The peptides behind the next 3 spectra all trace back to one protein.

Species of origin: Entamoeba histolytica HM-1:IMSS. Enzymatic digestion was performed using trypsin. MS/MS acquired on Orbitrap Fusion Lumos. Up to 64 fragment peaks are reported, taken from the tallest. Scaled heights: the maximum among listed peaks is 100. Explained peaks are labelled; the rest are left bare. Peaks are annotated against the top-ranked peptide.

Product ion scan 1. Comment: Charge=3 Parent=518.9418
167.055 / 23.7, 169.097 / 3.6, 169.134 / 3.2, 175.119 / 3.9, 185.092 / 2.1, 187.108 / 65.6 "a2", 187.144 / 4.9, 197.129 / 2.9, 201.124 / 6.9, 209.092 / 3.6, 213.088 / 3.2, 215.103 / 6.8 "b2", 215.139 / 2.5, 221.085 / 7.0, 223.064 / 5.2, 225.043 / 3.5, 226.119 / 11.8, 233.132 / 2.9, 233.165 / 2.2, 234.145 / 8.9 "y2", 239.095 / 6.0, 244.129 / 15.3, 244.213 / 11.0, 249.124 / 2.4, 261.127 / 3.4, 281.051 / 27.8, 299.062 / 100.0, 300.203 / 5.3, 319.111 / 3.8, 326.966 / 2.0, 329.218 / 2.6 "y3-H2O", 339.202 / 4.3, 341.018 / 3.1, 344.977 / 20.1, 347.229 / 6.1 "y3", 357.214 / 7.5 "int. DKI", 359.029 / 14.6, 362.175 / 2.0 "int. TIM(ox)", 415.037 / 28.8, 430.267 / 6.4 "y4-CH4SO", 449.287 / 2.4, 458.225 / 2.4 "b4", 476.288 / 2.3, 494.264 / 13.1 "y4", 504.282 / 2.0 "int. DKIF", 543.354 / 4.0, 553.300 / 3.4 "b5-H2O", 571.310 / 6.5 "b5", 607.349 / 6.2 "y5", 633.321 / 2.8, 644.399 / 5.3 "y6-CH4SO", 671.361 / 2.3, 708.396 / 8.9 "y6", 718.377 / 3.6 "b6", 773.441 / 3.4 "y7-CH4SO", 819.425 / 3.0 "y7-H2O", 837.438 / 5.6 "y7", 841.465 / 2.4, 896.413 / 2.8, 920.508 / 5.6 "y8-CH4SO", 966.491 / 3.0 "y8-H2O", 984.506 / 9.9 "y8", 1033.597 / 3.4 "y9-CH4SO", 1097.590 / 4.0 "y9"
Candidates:
  DVDKIFETIM(ox)LSK: 0.99

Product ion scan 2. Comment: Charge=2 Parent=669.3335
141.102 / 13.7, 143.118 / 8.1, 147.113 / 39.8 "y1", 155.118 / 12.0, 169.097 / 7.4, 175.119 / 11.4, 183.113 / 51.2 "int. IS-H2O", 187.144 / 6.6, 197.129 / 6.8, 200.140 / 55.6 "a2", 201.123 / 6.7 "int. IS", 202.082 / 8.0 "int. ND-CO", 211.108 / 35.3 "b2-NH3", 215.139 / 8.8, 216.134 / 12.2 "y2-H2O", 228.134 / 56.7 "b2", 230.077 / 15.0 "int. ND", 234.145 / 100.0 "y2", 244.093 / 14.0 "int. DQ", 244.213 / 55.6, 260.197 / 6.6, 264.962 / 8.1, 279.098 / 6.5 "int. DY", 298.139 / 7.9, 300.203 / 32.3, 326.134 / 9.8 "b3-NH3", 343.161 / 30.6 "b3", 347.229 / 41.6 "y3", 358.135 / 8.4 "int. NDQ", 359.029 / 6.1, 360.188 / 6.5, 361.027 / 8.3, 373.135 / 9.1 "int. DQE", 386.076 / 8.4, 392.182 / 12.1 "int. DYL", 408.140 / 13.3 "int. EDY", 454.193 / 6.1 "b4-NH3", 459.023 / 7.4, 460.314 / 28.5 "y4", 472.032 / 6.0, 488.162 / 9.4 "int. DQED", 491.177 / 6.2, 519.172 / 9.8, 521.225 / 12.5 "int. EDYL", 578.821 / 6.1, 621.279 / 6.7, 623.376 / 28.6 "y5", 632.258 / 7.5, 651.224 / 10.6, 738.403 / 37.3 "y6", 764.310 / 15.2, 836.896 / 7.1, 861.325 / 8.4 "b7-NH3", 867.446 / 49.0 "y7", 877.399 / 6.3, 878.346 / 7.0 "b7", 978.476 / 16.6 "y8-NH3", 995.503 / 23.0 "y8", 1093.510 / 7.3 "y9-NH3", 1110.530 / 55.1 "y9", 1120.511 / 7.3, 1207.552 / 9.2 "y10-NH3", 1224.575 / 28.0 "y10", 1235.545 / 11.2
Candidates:
  LNDQEDYLISK: 0.99

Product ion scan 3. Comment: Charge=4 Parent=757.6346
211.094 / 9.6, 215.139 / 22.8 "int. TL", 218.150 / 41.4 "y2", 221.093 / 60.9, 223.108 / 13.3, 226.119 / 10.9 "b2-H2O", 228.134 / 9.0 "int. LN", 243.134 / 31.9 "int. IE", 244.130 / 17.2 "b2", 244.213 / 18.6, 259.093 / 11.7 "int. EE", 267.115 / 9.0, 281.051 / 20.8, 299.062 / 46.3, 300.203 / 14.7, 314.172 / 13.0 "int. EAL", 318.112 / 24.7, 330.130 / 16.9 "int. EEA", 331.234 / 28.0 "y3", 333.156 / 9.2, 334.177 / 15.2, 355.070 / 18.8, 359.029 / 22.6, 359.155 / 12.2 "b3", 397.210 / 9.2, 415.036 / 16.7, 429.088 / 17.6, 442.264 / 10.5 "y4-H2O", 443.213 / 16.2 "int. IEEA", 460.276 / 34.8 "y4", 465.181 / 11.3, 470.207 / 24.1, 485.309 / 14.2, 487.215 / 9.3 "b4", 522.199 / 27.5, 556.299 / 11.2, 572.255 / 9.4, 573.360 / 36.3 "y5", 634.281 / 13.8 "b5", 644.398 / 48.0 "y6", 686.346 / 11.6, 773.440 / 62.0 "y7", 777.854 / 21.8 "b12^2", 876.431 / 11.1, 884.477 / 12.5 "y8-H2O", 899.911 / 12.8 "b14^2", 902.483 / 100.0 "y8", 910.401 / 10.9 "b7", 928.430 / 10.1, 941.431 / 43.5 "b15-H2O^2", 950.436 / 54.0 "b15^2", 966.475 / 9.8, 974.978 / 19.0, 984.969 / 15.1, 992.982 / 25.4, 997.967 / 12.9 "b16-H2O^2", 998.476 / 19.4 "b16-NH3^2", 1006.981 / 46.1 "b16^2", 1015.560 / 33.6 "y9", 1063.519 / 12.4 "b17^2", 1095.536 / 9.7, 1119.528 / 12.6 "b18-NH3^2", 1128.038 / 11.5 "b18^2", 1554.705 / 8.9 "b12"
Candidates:
  DKDQFFEM(ox)LNNRPFTLIEEALEIAK: 0.99

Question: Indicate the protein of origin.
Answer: THO complex subunitTHOC2 C-terminal domain-containing protein (EHI_185590, C4M8D0).

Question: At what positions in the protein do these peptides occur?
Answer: DVDKIFETIMLSK (120-132), DKDQFFEMLNNRPFTLIEEALEIAK (277-301), LNDQEDYLISK (417-427).

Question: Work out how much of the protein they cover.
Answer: Coverage by residue: 49 of 993 (5%).